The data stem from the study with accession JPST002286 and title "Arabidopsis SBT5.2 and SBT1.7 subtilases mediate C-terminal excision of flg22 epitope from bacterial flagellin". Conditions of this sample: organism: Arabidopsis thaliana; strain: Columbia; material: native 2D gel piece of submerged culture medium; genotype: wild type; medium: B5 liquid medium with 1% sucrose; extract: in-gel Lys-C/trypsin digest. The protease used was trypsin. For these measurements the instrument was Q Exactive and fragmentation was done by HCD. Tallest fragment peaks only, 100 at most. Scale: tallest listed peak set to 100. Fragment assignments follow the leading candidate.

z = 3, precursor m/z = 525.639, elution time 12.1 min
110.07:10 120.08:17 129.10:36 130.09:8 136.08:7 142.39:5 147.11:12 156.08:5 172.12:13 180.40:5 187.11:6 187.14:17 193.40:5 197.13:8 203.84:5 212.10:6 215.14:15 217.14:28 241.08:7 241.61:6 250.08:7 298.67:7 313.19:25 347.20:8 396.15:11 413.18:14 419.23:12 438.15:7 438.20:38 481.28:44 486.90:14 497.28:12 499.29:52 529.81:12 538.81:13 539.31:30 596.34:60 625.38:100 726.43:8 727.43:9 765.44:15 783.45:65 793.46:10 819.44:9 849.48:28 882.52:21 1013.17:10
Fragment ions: y6 (625.38), y8 (783.45), b6 (596.34), b5 (499.29), b5-18 (481.28), y1-18 (129.10), b9 (849.48), y6^2+ (313.19), y9 (882.52), y8-18 (765.44), y11^2+ (538.81), y11-18^2+ (529.81), y1 (147.11), y1-17 (130.09), PV internal (197.13), b7^2+ (347.20), y7 (726.43), b6^2+ (298.67), y2-17 (187.11)
Call: KLAADPPVGTPARPGK
Match confidence: 0.90
Mods: none; Chemical formula: C70H119N21O20; Monoisotopic mass: 1573.8940 Da; Matched intensity: 61%; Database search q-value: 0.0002; Observed mass: 1573.895 Da; Order not shown by the fragments: K1-D5, P11-G15